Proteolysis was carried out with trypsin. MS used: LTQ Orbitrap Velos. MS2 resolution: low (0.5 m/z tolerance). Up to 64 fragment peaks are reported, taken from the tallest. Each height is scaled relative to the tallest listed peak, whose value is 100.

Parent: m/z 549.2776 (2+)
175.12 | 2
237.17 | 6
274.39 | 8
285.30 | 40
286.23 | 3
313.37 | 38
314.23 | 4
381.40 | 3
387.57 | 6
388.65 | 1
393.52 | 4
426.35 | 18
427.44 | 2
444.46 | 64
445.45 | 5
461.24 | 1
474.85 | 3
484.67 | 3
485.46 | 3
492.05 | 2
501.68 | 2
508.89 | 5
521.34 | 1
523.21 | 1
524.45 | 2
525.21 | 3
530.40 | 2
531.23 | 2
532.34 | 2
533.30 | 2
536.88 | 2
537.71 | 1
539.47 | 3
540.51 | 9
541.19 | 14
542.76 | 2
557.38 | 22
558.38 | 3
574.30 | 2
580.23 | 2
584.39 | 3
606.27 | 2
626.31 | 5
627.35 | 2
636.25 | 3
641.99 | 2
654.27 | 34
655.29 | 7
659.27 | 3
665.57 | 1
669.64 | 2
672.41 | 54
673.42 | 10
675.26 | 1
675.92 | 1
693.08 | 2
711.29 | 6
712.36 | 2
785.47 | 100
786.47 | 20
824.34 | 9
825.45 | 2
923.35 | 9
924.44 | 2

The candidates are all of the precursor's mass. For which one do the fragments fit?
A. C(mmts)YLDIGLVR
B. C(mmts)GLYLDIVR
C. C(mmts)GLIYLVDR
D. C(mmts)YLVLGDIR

A fits best.

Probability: 0.99
Fragment assignments:
m/z 785.47: y7
m/z 444.46: y4
m/z 672.41: y6
m/z 654.27: b5
m/z 557.38: y5
m/z 786.47: y7 M+1
m/z 426.35: b3 or y4-H2O
m/z 541.19: b4
m/z 673.42: y6 M+1
m/z 824.34: b7
m/z 540.51: p-H2O²⁺
m/z 923.35: b8
m/z 711.29: b6
m/z 626.31: a5
m/z 445.45: y4 M+1
m/z 636.25: b5-H2O
m/z 558.38: y5 M+1
m/z 474.85: y8²⁺
m/z 924.44: b8 M+1
m/z 825.45: b7 M+1
m/z 175.12: y1
m/z 712.36: b6 M+1